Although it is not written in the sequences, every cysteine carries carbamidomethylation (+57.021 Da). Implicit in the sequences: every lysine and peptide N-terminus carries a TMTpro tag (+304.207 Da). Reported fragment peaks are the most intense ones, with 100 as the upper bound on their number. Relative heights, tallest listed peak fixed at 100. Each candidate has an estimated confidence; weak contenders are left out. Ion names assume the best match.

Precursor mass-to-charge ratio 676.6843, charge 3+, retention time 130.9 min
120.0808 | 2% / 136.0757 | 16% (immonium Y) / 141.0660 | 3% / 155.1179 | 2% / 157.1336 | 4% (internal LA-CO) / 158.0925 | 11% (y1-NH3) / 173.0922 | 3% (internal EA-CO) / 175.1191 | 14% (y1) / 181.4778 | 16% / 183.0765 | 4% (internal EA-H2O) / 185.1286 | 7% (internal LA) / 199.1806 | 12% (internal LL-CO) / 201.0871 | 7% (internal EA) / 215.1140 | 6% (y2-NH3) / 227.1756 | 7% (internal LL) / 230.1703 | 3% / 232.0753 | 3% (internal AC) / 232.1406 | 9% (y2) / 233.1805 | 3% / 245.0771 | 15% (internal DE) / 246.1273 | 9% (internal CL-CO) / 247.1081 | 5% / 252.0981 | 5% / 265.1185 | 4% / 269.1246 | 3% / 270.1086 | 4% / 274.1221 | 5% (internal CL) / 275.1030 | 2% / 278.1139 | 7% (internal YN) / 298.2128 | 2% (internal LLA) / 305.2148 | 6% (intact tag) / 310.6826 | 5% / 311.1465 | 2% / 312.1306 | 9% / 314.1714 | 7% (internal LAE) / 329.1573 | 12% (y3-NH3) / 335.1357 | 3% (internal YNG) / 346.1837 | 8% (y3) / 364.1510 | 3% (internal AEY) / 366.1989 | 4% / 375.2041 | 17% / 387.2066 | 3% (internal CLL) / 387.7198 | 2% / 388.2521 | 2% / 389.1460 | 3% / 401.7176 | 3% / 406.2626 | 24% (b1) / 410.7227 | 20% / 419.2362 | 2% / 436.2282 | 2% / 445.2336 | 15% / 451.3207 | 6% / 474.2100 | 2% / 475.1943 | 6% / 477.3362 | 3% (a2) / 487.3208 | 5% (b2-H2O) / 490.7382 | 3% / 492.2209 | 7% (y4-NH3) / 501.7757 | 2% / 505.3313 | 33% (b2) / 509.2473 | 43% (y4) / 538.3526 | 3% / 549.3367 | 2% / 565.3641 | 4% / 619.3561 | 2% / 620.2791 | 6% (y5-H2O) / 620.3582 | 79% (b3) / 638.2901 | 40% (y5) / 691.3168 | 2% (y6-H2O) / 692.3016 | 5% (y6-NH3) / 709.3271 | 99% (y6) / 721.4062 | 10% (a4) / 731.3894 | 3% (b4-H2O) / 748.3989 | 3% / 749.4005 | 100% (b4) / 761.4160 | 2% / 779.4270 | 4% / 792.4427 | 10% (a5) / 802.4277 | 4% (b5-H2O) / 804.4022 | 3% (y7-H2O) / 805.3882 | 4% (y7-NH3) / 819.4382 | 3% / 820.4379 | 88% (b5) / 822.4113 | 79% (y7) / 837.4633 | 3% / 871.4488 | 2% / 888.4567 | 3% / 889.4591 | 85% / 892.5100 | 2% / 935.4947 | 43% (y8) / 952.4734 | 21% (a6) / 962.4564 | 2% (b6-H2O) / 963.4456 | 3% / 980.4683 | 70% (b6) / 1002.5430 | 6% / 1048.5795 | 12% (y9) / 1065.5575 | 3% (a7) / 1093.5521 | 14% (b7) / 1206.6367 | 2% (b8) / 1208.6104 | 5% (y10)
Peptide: TVDEACLLLAEYNGR
Probability correct: 0.99
PTMs: only the fixed ones | Chemical formula: C81[13C]7H143N21[15N]2O29S | Bond coverage: 14 of 14

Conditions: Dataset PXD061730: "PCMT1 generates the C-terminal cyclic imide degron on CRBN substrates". The study's record names Homo sapiens and Mus musculus. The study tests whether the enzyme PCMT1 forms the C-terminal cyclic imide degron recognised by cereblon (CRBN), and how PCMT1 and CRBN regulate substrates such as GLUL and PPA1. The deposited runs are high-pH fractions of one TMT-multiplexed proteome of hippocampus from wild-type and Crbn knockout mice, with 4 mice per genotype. The proteins were cleaved with trypsin. Measured on Orbitrap Eclipse (HCD).